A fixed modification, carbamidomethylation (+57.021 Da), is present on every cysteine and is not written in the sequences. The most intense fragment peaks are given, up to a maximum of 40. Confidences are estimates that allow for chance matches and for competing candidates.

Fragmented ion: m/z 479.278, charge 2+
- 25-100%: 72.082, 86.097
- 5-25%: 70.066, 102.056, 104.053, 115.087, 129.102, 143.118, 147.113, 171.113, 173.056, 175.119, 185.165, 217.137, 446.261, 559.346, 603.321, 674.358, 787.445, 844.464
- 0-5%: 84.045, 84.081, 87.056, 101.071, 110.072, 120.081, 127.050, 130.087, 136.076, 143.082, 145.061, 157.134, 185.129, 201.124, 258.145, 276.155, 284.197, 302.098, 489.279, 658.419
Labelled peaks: y1 (175.12); y4 (489.28); y5 (603.32); y6 (674.36); y7 (787.45); y8 (844.46); b2 (171.11); b3 (284.20); a2 (143.12); internal LA-CO (157.13); internal LA (185.13); internal SI (201.12); L/I immonium (86.10); N immonium (87.06)
Call: LGLANNSIR (99%)
Modified residues: none; Molecular formula: C40H72N14O13; Calculated mass: 956.5403 Da; Intensity explained: 58%; Bond coverage: 6 of 8; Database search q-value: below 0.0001; Order taken from the database: N6-I8

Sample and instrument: Enzyme used for proteolysis: trypsin. Precursor fragmentation: HCD.